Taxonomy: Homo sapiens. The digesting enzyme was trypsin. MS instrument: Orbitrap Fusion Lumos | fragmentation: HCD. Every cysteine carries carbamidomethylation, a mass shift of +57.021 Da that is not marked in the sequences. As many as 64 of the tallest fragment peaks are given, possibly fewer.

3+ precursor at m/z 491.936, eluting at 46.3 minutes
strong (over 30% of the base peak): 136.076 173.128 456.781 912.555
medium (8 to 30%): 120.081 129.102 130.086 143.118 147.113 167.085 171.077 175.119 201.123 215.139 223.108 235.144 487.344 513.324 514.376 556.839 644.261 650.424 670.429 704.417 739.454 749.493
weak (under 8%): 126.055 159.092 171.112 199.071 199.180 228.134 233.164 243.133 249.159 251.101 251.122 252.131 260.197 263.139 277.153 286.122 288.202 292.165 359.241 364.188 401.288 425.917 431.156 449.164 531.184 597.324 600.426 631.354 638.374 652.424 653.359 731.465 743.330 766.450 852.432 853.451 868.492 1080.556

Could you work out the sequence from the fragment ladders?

Given a precursor m/z of 491.936 and a charge of 3+, the neutral mass equals 1472.786 Da.

The y series goes from the C-terminus, and its starting value is water plus a proton (19.018):
y1 175.119: +156.101 = R
y2 288.202: +113.083 = L/I
y3 359.241: +71.039 = A
y4 487.344: +128.103 = K
y5 600.426: +113.082 = L/I
y6 731.465: +131.039 = M
Gap between the last y ion and the whole peptide (MH+): 742.33 = a gap of unknown composition

b ions in order from the N-terminus, measured from a proton (1.007):
b(n) 531.184: +530.177 = a gap of unknown composition
b(n) 644.261: +113.077 = L/I
b(n) 743.330: +99.069 = V

Combined: [530.177]LVMLKALR. These steps give only the mass of each gap. L is written for L/I.

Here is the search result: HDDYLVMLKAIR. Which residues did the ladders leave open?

Gap 530.177 -> HDDY (530.176)
Calculated mass 1472.781 Da; observed 1472.786 Da.

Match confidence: 0.90
Annotation:
136.076 imm. Y
175.119 y1
487.344 y4
644.261 b5
731.465 y6
743.330 b6
288.202 y2
600.426 y5
359.241 y3
531.184 b4